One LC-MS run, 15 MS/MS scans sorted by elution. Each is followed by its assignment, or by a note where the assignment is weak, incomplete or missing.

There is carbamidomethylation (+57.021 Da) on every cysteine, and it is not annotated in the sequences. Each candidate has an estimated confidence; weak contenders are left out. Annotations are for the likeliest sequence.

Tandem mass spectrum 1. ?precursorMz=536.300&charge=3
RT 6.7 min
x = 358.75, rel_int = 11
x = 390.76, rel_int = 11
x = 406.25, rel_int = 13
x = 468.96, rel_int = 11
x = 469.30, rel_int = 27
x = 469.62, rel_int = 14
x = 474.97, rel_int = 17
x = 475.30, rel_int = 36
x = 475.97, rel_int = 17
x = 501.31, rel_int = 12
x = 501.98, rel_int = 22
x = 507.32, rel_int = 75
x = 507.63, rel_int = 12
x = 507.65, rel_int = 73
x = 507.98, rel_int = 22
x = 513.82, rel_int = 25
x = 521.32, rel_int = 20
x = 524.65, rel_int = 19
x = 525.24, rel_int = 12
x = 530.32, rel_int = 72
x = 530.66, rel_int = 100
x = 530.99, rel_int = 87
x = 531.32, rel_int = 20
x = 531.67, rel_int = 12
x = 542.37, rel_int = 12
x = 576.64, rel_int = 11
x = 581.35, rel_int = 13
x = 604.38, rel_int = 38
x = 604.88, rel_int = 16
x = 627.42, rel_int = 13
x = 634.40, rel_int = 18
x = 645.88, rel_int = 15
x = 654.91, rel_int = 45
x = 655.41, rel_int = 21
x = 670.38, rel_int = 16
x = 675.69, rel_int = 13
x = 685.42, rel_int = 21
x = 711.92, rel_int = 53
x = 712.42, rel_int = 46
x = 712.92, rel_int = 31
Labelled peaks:
581.35,y5
390.76,y7++
604.38,y11++
654.91,y12++
711.92,y13++
475.30,y13+++
507.32,y14+++
513.82,b10++
634.40,b12++
530.66,precursor-H2O+++
Likeliest peptide: SPNTGKKNAKIKTGY, probability 0.99
Backbone bonds with an ion: 7 of 14

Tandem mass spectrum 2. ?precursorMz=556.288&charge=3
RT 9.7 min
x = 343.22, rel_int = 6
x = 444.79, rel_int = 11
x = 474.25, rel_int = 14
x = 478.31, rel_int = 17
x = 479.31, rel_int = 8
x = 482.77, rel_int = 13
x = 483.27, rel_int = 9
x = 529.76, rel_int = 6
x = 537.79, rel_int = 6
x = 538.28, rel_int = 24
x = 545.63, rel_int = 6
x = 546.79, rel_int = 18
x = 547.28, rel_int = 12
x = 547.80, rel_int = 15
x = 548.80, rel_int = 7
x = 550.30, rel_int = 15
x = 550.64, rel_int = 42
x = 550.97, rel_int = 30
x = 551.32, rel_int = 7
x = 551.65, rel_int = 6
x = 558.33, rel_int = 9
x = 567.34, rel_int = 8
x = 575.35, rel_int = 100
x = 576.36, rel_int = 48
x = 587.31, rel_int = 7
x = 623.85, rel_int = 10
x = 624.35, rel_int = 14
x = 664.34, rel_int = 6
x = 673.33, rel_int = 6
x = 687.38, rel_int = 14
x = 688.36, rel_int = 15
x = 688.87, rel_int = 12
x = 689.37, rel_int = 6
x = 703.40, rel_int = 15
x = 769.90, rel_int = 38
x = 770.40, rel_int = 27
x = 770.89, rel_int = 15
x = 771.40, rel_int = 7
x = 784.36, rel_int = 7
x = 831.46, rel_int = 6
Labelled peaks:
478.31,y4
575.35,y5
703.40,y6
831.46,y7
444.79,y8++
623.85,y11++
688.36,y12++
769.90,y13++
664.34,b5
482.77,b8++
546.79,b9++
673.33,b12++
558.33,y5-NH3
537.79,b9-H2O++
550.64,precursor-H2O+++
576.36,y5 isotope
Likeliest peptide: KYEDKDGKQPVGRF, probability 0.99
Backbone bonds with an ion: 10 of 13

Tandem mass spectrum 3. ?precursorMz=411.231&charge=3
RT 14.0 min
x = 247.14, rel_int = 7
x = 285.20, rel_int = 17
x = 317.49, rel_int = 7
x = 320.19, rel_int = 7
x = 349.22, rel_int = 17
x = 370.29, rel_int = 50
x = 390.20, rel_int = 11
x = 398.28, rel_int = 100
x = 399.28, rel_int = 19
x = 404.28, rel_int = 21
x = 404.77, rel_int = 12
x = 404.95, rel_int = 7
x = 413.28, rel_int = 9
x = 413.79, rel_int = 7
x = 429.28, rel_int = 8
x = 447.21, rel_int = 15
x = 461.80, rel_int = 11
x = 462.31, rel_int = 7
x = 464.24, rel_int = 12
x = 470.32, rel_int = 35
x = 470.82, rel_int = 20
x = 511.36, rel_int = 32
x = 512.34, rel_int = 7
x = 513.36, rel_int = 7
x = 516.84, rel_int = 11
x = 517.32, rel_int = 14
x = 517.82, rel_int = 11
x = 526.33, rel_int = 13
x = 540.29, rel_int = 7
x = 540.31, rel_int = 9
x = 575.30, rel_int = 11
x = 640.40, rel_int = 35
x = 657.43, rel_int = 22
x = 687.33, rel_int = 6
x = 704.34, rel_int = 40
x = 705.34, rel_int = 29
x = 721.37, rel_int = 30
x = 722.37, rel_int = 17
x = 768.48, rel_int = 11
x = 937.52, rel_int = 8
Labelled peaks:
464.24,y4
721.37,y6
285.20,b2
398.28,b3
511.36,b4
640.40,b5
768.48,b6
413.28,b7++
461.80,b8++
390.20,y3-NH3
447.21,y4-NH3
575.30,y5-NH3
704.34,y6-NH3
404.28,b7-H2O++
516.84,b9-H2O++
370.29,a3
399.28,b3 isotope
512.34,b4 isotope
722.37,y6 isotope
Likeliest peptide: RQLIEKGPQY, probability 0.99
Backbone bonds with an ion: 7 of 9

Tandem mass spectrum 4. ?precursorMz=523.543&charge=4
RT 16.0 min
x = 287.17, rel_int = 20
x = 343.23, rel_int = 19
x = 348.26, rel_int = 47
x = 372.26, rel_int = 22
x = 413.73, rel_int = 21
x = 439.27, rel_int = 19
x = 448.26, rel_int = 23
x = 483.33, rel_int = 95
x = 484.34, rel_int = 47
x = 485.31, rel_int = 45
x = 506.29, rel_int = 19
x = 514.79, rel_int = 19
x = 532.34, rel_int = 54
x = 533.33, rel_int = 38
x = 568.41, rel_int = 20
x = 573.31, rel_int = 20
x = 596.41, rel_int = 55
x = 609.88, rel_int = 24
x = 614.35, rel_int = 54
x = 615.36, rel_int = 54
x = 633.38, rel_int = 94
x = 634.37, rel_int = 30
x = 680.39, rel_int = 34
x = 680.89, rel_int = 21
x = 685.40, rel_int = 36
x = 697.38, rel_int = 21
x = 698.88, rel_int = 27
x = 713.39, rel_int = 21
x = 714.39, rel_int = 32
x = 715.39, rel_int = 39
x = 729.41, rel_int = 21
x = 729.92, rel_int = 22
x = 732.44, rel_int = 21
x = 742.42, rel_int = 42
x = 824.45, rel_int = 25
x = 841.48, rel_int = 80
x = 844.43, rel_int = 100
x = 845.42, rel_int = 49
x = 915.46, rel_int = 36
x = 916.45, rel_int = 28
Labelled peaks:
532.34,y5
633.38,y6
732.44,y7
698.88,y13++
483.33,b4
596.41,b5
348.26,b6++
680.39,b12++
729.92,b13++
568.41,a5
634.37,y6 isotope
Likeliest peptide: RTPKIVSGKDYNVTANSKL, probability 0.90
Backbone bonds with an ion: 6 of 18

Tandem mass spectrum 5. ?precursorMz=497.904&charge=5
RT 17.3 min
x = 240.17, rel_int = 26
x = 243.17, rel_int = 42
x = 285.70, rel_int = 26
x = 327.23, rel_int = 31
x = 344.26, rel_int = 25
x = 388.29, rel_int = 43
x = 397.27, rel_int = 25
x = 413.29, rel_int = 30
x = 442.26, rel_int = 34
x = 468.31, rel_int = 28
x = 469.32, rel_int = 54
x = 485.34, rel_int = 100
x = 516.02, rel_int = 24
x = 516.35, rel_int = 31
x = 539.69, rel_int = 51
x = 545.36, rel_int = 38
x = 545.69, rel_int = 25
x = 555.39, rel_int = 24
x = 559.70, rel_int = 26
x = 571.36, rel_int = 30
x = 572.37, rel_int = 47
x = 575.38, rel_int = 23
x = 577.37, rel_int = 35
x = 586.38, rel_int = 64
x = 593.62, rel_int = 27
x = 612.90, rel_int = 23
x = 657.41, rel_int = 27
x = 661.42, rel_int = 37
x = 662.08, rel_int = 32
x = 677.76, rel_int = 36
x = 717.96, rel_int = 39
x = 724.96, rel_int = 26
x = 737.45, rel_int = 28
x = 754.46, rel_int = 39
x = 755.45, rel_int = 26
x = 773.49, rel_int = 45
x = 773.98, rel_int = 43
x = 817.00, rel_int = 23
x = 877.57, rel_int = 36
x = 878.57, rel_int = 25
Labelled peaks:
388.29,y3
485.34,y4
586.38,y5
657.41,y6
754.46,y7
413.29,b4
662.08,b12++
737.45,y7-NH3
243.17,y4++ or y2-NH3
Likeliest peptide: VPSEKKVAIIRTPPKSPATPKQL, probability 0.90
Backbone bonds with an ion: 7 of 22

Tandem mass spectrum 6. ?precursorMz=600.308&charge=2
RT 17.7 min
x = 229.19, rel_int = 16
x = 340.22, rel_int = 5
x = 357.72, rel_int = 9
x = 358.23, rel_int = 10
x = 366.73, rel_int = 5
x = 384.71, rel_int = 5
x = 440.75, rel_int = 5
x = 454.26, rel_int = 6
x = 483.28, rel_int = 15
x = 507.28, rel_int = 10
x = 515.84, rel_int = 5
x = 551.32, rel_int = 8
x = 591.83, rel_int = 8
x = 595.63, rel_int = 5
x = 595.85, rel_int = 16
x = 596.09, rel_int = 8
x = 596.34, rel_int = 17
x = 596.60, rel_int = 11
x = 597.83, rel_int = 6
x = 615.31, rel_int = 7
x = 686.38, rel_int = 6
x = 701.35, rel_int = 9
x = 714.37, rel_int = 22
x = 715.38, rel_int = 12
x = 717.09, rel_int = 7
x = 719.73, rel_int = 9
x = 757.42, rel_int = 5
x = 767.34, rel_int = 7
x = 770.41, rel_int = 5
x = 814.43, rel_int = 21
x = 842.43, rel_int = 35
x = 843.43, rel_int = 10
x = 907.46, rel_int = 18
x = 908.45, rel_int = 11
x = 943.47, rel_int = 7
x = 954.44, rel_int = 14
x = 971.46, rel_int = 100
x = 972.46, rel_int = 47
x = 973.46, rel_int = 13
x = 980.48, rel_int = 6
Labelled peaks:
714.37,y6
842.43,y7
971.46,y8
358.23,b3
340.22,b3-H2O
596.34,b5-H2O
943.47,a8
229.19,y2 or b2
954.44,b8-NH3 or y8-NH3
715.38,y6 isotope
843.43,y7 isotope
972.46,y8 isotope
Likeliest peptide: EVEKQIEDPL, probability 0.85 or QQQTTQQQLP, probability 0.10
Backbone bonds with an ion: 3 of 9

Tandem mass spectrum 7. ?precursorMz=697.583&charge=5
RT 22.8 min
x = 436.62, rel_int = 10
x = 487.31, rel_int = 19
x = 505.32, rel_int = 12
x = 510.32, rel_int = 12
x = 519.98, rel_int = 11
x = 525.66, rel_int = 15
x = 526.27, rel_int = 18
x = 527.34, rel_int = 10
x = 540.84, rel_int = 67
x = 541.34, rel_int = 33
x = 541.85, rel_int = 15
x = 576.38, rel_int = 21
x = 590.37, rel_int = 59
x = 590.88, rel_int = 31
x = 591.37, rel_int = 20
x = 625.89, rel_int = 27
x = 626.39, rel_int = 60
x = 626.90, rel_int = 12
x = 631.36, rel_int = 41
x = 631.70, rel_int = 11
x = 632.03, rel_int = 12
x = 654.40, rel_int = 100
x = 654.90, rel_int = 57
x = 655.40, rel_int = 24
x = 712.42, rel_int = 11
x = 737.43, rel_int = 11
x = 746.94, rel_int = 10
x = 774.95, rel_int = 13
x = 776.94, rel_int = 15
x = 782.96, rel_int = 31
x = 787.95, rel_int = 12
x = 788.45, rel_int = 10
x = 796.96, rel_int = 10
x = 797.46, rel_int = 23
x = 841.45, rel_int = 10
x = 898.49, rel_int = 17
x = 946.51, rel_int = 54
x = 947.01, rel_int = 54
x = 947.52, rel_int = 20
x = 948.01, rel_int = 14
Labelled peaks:
487.31,y4
776.94,y14++
841.45,y15++
946.51,y17++
631.36,y17+++
505.32,b10++
540.84,b11++
590.37,b12++
654.40,b14++
796.96,b17++
712.42,y6 or b7
Likeliest peptide: ARSRAGITPVAVAGPSTPLEADLKPSQTPQPKDK, probability 0.90
Backbone bonds with an ion: 8 of 33

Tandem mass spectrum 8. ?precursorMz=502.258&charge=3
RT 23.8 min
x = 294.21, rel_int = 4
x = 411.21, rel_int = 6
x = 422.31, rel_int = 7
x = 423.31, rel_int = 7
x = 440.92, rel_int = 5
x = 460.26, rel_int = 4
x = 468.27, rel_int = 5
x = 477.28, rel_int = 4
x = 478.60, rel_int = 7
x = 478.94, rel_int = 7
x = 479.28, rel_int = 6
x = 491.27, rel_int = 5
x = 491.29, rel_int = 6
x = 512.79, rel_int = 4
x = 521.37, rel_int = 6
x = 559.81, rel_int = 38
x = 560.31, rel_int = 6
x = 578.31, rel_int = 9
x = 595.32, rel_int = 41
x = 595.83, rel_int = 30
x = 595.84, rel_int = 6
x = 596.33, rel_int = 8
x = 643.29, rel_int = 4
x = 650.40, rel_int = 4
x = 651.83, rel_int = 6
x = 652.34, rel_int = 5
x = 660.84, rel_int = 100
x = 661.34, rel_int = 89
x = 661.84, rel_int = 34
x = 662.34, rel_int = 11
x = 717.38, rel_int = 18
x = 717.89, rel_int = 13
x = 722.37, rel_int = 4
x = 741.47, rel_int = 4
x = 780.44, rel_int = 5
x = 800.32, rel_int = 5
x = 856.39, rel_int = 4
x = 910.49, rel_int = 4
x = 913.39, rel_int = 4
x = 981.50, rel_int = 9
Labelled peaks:
294.21,y2
422.31,y3
521.37,y4
650.40,y5
910.49,y7
981.50,y8
491.29,y8++
559.81,y9++
660.84,y11++
717.38,y12++
595.32,b6 or y10++
Likeliest peptide: ALMAHAMEEVKKF, probability 0.99
Backbone bonds with an ion: 9 of 12

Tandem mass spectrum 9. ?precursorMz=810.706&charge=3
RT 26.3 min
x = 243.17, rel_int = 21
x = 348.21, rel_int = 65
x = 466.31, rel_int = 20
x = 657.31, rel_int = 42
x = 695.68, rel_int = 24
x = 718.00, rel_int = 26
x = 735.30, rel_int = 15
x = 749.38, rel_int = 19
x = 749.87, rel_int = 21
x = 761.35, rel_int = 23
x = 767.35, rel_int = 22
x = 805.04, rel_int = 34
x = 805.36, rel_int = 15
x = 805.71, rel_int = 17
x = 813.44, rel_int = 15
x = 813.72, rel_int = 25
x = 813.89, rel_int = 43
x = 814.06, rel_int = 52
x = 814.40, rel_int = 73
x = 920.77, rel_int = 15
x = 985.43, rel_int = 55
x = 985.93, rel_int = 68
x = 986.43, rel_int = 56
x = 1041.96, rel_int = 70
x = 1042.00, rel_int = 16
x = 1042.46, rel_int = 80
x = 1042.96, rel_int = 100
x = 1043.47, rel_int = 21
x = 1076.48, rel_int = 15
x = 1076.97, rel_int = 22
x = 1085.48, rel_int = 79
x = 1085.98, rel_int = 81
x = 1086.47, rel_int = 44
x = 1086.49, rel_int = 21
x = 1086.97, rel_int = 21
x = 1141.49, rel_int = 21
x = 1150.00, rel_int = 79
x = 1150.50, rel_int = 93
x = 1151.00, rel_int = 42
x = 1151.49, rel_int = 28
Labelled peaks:
348.21,y3
805.36,y7
466.31,b4
749.38,b13++
813.72,b14++
985.93,b17++
657.31,b17+++
1042.46,b18++
1085.98,b19++
1150.50,b20++
767.35,b20+++
243.17,y2-H2O
1076.48,b19-H2O++
1141.49,b20-NH3++ or b20-H2O++
Likeliest peptide: SHKIPPMEEPSYTQDNDLSEL, probability 0.90
Backbone bonds with an ion: 7 of 20

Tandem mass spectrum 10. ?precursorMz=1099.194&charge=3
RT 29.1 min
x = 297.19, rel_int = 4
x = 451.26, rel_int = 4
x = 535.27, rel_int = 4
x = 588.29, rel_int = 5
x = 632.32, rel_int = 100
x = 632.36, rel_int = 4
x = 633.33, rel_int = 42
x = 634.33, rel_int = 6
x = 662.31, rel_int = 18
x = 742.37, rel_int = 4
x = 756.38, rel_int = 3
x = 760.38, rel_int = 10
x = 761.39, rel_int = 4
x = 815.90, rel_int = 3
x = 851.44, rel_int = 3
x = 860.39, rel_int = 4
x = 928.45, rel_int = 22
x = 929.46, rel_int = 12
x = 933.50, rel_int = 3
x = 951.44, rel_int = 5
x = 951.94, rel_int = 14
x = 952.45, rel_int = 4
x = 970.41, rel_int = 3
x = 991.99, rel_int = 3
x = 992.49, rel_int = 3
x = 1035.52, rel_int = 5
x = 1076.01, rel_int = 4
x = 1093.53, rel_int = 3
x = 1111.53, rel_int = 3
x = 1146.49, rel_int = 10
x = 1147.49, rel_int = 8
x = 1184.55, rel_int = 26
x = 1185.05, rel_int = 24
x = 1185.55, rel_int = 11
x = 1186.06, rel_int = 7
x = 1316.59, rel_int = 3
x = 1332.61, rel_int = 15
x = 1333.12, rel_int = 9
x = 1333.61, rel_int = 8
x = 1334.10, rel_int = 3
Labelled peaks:
535.27,y4
632.32,y5
760.38,y6
928.45,y8
662.31,b6
860.39,b8
1146.49,b11
951.44,b19++
1184.55,b23++
1332.61,b26++
761.39,y6 isotope
1147.49,b11 isotope
Likeliest peptide: QGYGQQPTSQAPAPAFSGQPQQLPAQPPQQY, probability 0.60

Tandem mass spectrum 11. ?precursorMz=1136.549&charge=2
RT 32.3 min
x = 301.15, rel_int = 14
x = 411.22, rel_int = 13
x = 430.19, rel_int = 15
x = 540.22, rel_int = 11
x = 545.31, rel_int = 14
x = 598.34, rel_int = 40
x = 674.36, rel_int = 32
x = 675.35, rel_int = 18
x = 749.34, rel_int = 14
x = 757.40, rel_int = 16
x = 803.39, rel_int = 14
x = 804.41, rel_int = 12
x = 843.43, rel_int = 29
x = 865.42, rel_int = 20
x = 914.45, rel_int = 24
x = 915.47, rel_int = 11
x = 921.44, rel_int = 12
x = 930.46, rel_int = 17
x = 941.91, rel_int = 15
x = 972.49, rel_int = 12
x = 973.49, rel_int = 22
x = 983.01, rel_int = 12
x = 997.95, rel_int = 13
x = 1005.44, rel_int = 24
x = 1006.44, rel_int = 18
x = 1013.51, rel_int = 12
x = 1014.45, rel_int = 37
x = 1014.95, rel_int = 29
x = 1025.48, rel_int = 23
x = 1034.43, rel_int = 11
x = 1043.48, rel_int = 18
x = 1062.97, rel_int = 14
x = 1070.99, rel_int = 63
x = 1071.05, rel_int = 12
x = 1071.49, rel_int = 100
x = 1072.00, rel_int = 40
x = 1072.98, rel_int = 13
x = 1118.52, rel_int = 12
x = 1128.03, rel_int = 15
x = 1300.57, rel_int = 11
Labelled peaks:
545.31,y5
674.36,y6
915.47,y8
972.49,y9
598.34,b6
843.43,b9
914.45,b10
1043.48,b11
1300.57,b13
1025.48,b11-H2O
675.35,y6 isotope
Likeliest peptide: VAGIQEGTSAEQEGLQEGDQIL, probability 0.90
Backbone bonds with an ion: 8 of 21

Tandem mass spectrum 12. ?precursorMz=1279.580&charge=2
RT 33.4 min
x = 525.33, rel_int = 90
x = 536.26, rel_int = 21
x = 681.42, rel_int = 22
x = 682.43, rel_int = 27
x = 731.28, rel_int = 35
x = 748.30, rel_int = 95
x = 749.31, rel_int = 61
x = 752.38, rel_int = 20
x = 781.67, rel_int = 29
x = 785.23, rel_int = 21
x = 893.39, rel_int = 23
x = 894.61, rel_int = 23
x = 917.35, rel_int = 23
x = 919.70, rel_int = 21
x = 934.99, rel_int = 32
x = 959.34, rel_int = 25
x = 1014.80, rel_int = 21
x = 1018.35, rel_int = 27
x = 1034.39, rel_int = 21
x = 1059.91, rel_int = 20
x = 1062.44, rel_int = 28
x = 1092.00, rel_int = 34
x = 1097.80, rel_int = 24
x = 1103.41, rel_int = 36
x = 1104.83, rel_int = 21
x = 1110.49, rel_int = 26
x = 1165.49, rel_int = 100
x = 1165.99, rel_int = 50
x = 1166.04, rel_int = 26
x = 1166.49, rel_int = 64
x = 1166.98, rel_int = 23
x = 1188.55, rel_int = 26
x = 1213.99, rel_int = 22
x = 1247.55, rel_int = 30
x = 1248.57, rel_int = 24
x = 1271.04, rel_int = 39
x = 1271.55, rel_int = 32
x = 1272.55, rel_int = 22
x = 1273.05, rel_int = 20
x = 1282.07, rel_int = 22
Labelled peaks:
525.33,y5
681.42,y6
1092.00,y19++
748.30,b7
1103.41,b10
1165.49,b20++
731.28,b7-NH3
1188.55,a11
1271.55,precursor-NH3++
Likeliest peptide: NFNGEGEPEELM[Oxidation]VDNWRPAQPL, probability 0.90
Backbone bonds with an ion: 6 of 21

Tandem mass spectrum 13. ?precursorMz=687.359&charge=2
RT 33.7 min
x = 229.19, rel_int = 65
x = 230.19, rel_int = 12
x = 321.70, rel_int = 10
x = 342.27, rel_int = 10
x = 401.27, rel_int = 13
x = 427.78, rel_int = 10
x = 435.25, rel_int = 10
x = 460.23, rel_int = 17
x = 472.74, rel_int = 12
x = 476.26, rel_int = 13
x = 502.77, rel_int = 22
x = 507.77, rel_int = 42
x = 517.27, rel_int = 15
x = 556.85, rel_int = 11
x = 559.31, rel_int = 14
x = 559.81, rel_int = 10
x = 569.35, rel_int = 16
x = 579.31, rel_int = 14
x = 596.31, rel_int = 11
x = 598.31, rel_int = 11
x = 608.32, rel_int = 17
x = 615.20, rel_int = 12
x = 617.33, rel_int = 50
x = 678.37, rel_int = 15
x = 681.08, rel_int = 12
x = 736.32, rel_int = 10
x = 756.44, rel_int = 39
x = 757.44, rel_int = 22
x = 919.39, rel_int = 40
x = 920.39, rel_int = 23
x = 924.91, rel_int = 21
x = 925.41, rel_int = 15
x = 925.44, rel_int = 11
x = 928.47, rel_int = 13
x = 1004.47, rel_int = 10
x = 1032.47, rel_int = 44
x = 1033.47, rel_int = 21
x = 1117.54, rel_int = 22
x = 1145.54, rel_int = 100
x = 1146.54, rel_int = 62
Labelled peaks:
229.19,y2
342.27,y3
919.39,b8
1032.47,b9
1145.54,b10
1004.47,a9
1117.54,a10
678.37,precursor-H2O++
920.39,b8 isotope
1033.47,b9 isotope
1146.54,b10 isotope
Likeliest peptide: M[Oxidation]PLMPMAMLIPL, probability 0.75 or LMPLM[Oxidation]PMAMLIP, probability 0.15

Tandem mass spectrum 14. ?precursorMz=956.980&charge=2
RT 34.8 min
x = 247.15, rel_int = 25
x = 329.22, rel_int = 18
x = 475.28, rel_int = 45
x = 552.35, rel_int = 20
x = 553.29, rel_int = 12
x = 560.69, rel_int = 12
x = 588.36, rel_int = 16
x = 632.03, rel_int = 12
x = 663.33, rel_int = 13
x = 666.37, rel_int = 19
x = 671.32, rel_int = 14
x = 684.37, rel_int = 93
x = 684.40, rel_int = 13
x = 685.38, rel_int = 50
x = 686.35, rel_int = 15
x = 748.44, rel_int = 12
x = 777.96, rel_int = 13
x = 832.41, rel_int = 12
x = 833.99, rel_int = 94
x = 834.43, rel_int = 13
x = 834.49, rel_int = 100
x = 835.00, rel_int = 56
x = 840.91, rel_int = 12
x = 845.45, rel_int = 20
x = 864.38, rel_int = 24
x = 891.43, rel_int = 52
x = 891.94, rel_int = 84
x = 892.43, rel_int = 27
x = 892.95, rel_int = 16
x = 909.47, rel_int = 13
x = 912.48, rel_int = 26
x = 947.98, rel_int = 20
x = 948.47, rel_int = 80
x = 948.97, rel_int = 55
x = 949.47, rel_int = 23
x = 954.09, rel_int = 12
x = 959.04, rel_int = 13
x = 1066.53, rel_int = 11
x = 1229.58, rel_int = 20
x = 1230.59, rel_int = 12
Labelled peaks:
475.28,y4
588.36,y5
832.41,y7
1229.58,y11
684.37,b7
909.47,b9
329.22,y3-H2O
666.37,b7-H2O
891.43,b9-H2O
948.47,precursor-H2O++
1230.59,y11 isotope
Likeliest peptide: LPSGESLPQTADEIQNTL, probability 0.90
Backbone bonds with an ion: 5 of 17

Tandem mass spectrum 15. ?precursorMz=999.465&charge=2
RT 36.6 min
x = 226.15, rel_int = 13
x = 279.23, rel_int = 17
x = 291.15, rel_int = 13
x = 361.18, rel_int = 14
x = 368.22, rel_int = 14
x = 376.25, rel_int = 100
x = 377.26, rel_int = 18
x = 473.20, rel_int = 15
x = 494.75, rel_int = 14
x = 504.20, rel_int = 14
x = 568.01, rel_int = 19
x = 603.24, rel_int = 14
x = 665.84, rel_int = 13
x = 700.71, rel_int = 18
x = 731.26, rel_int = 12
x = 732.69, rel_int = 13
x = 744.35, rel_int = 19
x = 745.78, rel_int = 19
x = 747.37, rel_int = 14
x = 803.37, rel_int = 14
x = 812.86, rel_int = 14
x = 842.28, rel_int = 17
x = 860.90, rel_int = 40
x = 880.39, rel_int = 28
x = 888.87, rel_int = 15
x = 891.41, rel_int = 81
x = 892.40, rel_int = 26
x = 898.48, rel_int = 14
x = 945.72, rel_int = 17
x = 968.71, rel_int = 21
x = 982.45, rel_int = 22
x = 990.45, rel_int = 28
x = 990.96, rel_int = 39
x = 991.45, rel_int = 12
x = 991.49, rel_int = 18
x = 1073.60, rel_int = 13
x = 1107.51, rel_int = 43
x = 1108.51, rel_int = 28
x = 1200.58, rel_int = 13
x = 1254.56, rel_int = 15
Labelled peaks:
279.23,y2
376.25,y3
1107.51,y11
1254.56,y12
361.18,b4
744.35,b8
891.41,b9
473.20,y4-NH3
747.37,y7-H2O
990.96,precursor-H2O++
377.26,y3 isotope
1108.51,y11 isotope
Likeliest peptide: MTGAPTGQFPTGSSSTNPFL, probability 0.90
Backbone bonds with an ion: 5 of 19

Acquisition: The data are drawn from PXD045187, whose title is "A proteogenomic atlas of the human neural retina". Sample from Homo sapiens. Proteogenomic atlas of the healthy human neural retina, combining long-read RNA sequencing, whole-genome sequencing and shotgun proteomics to find novel transcript and protein isoforms. Neural retina from three donors without visual impairment was digested with several proteases to maximise coverage and searched against a custom database of predicted novel open reading frames. Sample details: material: neural retina; clinical group: healthy (no visual impairment). The proteins were cleaved with chymotrypsin. Instrument: timsTOF Pro 2. Fragment m/z values are accurate only to about 0.5.